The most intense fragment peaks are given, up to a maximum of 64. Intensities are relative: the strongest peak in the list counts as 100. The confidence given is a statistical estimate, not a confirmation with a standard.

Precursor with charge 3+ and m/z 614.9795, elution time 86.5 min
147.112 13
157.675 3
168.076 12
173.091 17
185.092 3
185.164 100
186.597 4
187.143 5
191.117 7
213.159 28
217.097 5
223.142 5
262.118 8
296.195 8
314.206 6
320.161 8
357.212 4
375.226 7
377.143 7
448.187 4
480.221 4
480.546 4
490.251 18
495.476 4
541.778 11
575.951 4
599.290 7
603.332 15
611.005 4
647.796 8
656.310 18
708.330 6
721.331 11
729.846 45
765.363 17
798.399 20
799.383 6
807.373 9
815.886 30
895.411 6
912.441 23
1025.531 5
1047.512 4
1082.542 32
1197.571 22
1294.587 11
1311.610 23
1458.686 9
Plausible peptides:
1. VITAFNDDLNHLDS(fo)LK | high, 90%
Formula: C81H127N21O28
Calculated monoisotopic mass: 1841.9159 Da
Error: +0.4 ppm
Bond coverage: 10 of 15
Fragment ions: y1 at 147.112 | y3 at 375.226 | y4 at 490.251 | y5 at 603.332 | y9 at 1082.542 | y9(2+) at 541.778 | y10 at 1197.571 | y10(2+) at 599.290 | y11 at 1311.610 | y11(2+) at 656.310 | y12 at 1458.686 | y12(2+) at 729.846 | y13(2+) at 765.363 | y14(2+) at 815.886 | b2 at 213.159 | b3 at 314.206 | y3-18 at 357.212 | y11-17 at 1294.587 | y11-17(2+) at 647.796 | y12-17(2+) at 721.331 | y14-17(2+) at 807.373 | b3-18 at 296.195 | a2 at 185.164 | internal TA at 173.091 | internal FN at 262.118 | internal TAF at 320.161 | internal FND at 377.143 | internal DLNH at 480.221

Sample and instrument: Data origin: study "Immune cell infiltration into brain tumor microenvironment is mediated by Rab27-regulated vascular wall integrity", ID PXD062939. The sample is from Mus musculus. The proteins were cleaved with trypsin. Instrument | Orbitrap Fusion.